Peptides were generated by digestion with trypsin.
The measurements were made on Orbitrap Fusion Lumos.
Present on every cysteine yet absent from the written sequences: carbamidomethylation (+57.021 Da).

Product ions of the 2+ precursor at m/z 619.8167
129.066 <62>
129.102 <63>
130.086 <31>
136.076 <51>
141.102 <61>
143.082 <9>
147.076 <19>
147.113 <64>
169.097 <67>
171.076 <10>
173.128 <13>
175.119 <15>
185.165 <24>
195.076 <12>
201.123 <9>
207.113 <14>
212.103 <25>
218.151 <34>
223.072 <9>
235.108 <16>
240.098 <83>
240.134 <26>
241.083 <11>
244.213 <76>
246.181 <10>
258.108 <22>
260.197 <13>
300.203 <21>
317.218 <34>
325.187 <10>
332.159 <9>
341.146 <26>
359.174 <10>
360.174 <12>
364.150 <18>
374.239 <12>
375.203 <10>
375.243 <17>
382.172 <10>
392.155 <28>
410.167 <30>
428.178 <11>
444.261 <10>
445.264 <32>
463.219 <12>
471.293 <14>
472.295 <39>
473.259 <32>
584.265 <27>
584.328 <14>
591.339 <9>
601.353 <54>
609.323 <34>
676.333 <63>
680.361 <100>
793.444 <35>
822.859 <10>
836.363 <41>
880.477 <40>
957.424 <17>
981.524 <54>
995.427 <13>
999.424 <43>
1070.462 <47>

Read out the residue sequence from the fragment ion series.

Neutral precursor mass: 1237.619 Da, from m/z 619.8167 at charge 2+.

The y ladder begins at 19.018 (water plus a proton) and is read from the C-terminus:
y1 147.113: +128.095 = K
y2 218.151: +71.038 = A
y3 317.218: +99.067 = V
y5 609.323: +292.105 = a gap that could be E + Y
y6 680.361: +71.038 = A
y7 793.444: +113.083 = L/I
y8 880.477: +87.033 = S
y9 981.524: +101.047 = T
Delta mass, final y ion to intact peptide (MH+): 257.10 = a gap that could be A + W, or C(+57.02) + P, or E + Q

Together the steps give [gap 257.10]TSLA[gap 292.105]VAK, with each open stretch written as its mass. L = Leu or Ile.

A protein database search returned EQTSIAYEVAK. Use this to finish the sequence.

The gap of 257.10 is EQ, calculated 257.101.
The gap of 292.105 is YE, calculated 292.106.
Whole peptide: calculated 1237.619 Da, measured 1237.619.

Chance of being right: 99%
Fragment assignments: y1-18 = 129.102, y1-17 = 130.086, immonium Y = 136.076, y1 = 147.113, y2-17 = 201.123, y2 = 218.151, b2-18 = 240.098, b2-17 = 241.083, b2 = 258.108, y3 = 317.218, b3-18 = 341.146, AYE internal = 364.150, b4-18 = 428.178, AYEV internal = 463.219, y5 = 609.323, y6 = 680.361, y7 = 793.444, y8 = 880.477, y9 = 981.524